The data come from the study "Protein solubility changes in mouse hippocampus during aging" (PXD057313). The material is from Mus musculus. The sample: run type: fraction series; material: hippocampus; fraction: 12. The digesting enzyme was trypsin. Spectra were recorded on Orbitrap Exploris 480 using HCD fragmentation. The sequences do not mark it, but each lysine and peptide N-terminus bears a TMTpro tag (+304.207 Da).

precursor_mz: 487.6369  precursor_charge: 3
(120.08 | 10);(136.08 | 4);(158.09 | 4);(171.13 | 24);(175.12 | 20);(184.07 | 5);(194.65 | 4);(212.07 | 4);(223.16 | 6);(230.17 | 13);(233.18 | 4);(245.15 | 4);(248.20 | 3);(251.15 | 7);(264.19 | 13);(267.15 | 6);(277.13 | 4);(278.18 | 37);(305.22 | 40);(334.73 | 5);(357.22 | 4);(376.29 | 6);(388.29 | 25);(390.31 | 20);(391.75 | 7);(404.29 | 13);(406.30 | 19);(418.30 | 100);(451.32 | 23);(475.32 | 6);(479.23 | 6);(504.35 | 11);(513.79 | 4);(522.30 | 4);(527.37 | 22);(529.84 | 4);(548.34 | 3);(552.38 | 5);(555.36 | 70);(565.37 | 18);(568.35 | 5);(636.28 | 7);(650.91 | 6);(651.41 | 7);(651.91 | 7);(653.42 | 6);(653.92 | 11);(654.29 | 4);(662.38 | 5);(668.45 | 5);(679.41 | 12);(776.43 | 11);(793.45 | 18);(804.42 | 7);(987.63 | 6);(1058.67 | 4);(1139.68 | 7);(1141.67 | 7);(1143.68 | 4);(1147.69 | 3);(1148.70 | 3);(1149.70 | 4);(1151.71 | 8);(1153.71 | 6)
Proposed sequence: LHINNNK
Confidence in the match: favoured
Other candidates: LHLNNNK (outside chance)
Fragment ions under the best match: {"y(1) +K": 451.32, "y(2) +N": 565.37, "y(3) +N": 679.41, "y(4) +N": 793.45, "y(6)^2+ +HI": 522.30, "b(1) +L": 418.30, "b(2) +H": 555.36, "b(2)^2+": 278.18, "b(3) +I": 668.45, "b(3)^2+": 334.73, "b(4)^2+ +N": 391.75, "y(2)-17": 548.34, "y(3)-17": 662.38, "y(4)-17": 776.43, "y(6)-17^2+": 513.79, "a(1)": 390.31, "a(2)": 527.37, "int. HI-28": 223.16, "int. HI": 251.15, "tag ion": 305.22}